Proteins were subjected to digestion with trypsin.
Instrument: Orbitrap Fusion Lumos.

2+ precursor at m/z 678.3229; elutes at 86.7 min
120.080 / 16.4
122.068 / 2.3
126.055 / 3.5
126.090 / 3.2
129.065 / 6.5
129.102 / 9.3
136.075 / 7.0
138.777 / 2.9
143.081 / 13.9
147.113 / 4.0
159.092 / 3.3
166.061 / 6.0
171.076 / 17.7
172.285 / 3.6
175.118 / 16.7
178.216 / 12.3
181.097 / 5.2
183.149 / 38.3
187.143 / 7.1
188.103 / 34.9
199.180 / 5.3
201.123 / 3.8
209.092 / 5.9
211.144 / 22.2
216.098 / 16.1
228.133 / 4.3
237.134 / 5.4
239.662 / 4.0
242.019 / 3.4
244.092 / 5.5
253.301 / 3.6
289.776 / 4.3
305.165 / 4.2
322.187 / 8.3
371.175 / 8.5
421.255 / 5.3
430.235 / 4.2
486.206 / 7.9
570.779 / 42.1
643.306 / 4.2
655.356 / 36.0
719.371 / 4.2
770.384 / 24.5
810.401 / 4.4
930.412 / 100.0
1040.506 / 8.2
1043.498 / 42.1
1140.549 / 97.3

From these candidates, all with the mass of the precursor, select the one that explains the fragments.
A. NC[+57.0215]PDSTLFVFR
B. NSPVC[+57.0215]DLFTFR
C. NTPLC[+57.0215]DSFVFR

Best fit: C
Matched fragment ions of the b and y series: 3 for A, 2 for B and 10 for C.

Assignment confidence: 0.99
Labelled peaks: y1 at 175.118, y2 at 322.187, y3 at 421.255, y5 at 655.356, y6 at 770.384, y7 at 930.412, y8 at 1043.498, y9 at 1140.549, y9^2 at 570.779, b2 at 216.098, a2 at 188.103, int PL-CO at 183.149, int PL at 211.144, int PLC[+57.0215] at 371.175, immonium F at 120.080